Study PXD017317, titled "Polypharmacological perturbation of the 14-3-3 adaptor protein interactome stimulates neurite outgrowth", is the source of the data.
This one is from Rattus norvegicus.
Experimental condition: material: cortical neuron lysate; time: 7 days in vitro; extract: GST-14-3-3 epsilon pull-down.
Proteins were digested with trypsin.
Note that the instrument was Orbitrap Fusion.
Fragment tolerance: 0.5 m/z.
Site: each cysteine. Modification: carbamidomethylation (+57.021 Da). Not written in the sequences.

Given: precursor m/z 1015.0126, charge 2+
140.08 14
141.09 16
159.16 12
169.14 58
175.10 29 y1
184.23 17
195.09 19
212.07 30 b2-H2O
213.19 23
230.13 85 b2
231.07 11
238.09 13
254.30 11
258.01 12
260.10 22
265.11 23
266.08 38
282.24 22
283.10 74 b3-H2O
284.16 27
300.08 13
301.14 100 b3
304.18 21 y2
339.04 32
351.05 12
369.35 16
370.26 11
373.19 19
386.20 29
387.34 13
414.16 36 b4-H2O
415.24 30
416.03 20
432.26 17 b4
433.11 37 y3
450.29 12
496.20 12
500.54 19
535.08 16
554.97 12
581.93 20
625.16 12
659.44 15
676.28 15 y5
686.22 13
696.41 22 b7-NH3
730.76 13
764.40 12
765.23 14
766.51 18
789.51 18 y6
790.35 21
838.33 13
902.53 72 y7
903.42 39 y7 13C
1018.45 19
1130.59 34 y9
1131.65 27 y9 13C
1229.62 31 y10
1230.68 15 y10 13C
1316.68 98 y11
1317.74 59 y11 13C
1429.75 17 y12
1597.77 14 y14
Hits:
1. QTAMPAISVLDLLQDEER (prob. 0.99)
Modifications: none
Error: -4.5 ppm
Protein match: Afadin (rCG_29130, A6KS85)
Position in protein: 1511-1528
Protein's organism: Rattus norvegicus
Neutral mass: 2028.011 Da